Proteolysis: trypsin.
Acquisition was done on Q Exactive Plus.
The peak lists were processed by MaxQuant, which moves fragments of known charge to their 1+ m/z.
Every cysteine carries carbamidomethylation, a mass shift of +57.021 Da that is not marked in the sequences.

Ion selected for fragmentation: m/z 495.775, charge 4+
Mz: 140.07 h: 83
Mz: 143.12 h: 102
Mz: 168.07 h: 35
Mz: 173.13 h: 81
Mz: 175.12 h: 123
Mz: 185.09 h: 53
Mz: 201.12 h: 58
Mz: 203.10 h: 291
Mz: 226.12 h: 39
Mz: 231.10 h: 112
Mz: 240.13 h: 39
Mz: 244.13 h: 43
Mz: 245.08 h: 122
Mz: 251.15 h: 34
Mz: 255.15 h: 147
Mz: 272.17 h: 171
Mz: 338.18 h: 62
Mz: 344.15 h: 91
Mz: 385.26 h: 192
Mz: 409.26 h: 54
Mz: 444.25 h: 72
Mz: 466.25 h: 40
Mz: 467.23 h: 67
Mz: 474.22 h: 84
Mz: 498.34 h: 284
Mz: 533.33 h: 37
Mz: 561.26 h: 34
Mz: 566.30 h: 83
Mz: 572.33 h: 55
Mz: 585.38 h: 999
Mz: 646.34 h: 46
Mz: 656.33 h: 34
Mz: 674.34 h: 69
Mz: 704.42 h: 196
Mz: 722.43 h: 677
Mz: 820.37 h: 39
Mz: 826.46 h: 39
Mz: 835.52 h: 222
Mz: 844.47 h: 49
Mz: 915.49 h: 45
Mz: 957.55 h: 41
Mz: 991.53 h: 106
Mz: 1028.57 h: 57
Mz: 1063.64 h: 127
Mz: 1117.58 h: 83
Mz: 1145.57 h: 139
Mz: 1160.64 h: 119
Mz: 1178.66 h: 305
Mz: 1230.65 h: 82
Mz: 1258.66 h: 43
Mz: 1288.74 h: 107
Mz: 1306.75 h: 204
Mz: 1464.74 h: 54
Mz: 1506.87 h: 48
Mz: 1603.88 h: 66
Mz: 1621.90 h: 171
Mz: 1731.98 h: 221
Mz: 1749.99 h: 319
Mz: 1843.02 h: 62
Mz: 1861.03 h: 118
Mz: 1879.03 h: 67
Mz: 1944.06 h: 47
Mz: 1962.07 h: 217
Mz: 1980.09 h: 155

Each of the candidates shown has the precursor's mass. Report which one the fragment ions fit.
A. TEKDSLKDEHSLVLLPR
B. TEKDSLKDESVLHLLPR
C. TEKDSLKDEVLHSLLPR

TEKDSLKDEVLHSLLPR, option C. b and y ions with a match: 15 for A, 15 for B and 19 for C.

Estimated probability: 99%
Ions assigned: 173.13 -> int. SL-CO, 175.12 -> y1, 201.12 -> int. SL, 203.10 -> a2, 231.10 -> b2, 244.13 -> int. KD, 245.08 -> int. DE, 251.15 -> int. LH, 255.15 -> y2-NH3, 272.17 -> y2, 338.18 -> int. LHS, 344.15 -> int. DEV, 385.26 -> y3, 409.26 -> y7-H2O²⁺, 444.25 -> int. KDSL, 474.22 -> b4, 498.34 -> y4, 561.26 -> b5, 585.38 -> y5, 646.34 -> a6, 656.33 -> b6-H2O, 674.34 -> b6, 704.42 -> y6-H2O, 722.43 -> y6, 835.52 -> y7, 1117.58 -> a10, 1145.57 -> b10, 1160.64 -> y10-H2O, 1178.66 -> y10, 1258.66 -> b11, 1288.74 -> y11-H2O, 1306.75 -> y11, 1464.74 -> b13-H2O, 1506.87 -> y13, 1603.88 -> y14-H2O, 1621.90 -> y14, 1731.98 -> y15-H2O, 1749.99 -> y15, 1861.03 -> y16-H2O, 1879.03 -> y16, 1980.09 -> p